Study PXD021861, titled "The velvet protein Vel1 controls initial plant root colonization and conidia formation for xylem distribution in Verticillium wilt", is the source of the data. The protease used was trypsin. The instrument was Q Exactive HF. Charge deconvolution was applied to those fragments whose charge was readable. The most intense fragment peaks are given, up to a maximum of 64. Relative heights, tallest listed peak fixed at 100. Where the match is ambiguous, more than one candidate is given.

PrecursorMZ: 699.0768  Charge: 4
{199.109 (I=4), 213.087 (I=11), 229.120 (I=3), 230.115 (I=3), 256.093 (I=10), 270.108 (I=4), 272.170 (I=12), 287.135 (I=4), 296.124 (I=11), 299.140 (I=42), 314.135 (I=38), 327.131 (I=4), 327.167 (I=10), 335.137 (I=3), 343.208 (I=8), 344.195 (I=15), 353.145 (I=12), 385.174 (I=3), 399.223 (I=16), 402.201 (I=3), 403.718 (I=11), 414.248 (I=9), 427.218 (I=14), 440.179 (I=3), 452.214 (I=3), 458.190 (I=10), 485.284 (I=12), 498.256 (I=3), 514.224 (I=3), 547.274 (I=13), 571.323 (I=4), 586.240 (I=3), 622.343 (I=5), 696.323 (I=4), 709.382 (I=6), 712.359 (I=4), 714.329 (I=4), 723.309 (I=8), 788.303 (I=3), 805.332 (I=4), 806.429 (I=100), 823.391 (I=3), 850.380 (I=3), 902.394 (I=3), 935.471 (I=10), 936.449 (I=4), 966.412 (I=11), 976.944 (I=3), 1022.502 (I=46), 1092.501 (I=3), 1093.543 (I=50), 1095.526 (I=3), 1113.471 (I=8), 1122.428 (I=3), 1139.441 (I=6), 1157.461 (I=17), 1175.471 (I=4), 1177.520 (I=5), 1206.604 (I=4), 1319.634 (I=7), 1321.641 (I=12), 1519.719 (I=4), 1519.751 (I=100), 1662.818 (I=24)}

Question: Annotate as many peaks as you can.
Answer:
272.17,y2 +PR
343.21,y3 +A
414.25,y4 +A
485.28,y5 +A
622.34,y6 +H
709.38,y7 +S
806.43,y8 +P
403.72,y8++
935.47,y9 +E
1022.50,y10 +S
1093.54,y11 +A
547.27,y11++
1321.64,y13 +DI
1519.75,y15 +PT
1095.53,y22++
805.33,b8
902.39,b9 +P
1175.47,b12 +DGT
256.09,b3-H2O
458.19,b5-H2O
788.30,b8-NH3
1157.46,b12-H2O
199.11,internal PT
213.09,internal PD
229.12,internal DI
230.12,internal TQ
270.11,internal PDG
296.12,internal PTD-H2O
314.14,internal PTD
327.13,internal NPD
385.17,internal ASEP
399.22,internal TVPT
427.22,internal PTDI
498.26,internal PTDIA

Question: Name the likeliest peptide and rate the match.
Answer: GSETTQSNPDGTVPTDIASEPSHAAAPR
ID confidence: 99%

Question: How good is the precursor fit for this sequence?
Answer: The calculated m/z comes out at 699.0785, for an error of -2.4 ppm.

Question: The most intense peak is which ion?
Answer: The identity of the m/z 806.429 peak is y8: the last 8 residues (PSHAAAPR), charge 1+.